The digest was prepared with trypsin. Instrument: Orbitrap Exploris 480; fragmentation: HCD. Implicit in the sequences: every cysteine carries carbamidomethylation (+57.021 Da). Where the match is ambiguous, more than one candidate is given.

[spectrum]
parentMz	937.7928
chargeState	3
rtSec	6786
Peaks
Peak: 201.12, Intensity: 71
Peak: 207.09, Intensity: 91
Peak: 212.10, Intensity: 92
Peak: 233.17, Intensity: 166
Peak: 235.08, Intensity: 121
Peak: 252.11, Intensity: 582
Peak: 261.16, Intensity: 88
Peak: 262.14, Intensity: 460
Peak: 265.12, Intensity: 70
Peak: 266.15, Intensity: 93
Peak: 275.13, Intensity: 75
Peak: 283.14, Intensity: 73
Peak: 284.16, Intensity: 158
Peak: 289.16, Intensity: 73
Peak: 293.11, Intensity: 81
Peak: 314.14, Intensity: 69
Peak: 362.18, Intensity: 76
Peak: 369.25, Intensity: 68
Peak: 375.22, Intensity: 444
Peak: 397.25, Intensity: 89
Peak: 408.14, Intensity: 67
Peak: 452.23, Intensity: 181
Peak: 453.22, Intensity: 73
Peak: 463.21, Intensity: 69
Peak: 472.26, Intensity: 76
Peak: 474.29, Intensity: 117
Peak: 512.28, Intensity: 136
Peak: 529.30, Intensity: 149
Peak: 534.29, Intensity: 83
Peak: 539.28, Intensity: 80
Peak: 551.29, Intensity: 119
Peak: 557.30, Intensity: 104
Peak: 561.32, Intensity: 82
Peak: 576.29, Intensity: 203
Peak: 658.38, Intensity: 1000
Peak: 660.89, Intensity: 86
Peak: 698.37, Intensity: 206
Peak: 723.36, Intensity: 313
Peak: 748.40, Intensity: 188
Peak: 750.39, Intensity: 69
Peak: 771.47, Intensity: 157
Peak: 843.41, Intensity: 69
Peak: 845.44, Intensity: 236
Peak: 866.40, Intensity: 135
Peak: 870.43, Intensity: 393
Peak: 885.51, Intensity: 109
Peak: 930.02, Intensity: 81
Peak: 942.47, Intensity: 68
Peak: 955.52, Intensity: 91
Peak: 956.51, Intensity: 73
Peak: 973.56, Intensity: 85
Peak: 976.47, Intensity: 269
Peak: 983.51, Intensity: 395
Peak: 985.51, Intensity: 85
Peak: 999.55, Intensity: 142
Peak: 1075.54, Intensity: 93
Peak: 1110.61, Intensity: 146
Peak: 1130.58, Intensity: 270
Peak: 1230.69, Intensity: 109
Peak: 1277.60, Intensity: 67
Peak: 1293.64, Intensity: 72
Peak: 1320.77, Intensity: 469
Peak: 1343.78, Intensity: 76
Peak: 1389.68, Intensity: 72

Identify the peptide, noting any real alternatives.
HNPNLFFLFYEDM[Oxidation]QNNLPSVIDK 0.90

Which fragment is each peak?
212.10 = internal NP, 233.17 = internal LF-CO, 235.08 = b2-NH3+, 252.11 = b2+, 261.16 = internal LF, 262.14 = y2+, 265.12 = internal YE-CO, 266.15 = internal PSV-H2O, 284.16 = internal PSV, 293.11 = internal YE, 362.18 = b6++, 375.22 = y3+, 397.25 = internal LPSV, 408.14 = internal YED, 463.21 = b4+, 472.26 = internal PNLF, 474.29 = y4+, 512.28 = internal PSVID, 561.32 = y5+, 576.29 = b5+, 658.38 = y6+, 723.36 = b6+, 771.47 = y7+, 870.43 = b7+, 885.51 = y8+, 955.52 = a8+, 983.51 = b8+, 999.55 = y9+, 1130.58 = b9+, 1293.64 = b10+, 1389.68 = y12+

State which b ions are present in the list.
b2, b4, b5, b6, b7, b8, b9 and b10.

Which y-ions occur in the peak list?
y2, y3, y4, y5, y6, y7, y8, y9 and y12.

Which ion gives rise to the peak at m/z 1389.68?
That's y12+ at m/z 1389.68, in other words the last 12 residues (DMQNNLPSVIDK), charge 1+.

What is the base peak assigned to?
Ion y6+ is the peak at m/z 658.38: the last 6 residues (PSVIDK), charge 1+.